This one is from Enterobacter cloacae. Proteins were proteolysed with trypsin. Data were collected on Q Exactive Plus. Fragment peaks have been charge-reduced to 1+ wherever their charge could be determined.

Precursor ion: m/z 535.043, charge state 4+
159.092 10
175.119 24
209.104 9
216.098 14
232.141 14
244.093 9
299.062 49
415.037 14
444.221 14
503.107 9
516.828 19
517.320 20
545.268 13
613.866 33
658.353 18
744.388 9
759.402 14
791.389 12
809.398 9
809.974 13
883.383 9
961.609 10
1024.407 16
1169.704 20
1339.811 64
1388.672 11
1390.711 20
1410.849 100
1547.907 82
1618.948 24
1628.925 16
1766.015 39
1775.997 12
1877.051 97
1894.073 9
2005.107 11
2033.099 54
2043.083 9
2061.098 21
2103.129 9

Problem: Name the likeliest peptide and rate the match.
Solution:
1) NEQFAHALGHALHRPAVLR (99%)

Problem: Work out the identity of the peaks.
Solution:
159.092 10 ?
175.119 24 y_1
209.104 9 internal AH
216.098 14 a_2
232.141 14 ?
244.093 9 b_2
299.062 49 ?
415.037 14 ?
444.221 14 ?
503.107 9 ?
516.828 19 y_9++
517.320 20 ?
545.268 13 ?
613.866 33 y_11++
658.353 18 ?
744.388 9 ?
759.402 14 ?
791.389 12 ?
809.398 9 ?
809.974 13 y_15++
883.383 9 ?
961.609 10 y_8
1024.407 16 ?
1169.704 20 y_10
1339.811 64 y_12
1388.672 11 ?
1390.711 20 ?
1410.849 100 y_13
1547.907 82 y_14
1618.948 24 y_15
1628.925 16 ?
1766.015 39 y_16
1775.997 12 ?
1877.051 97 y_17-NH3
1894.073 9 y_17
2005.107 11 y_18-H2O
2033.099 54 ?
2043.083 9 ?
2061.098 21 ?
2103.129 9 ?

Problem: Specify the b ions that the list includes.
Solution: b2.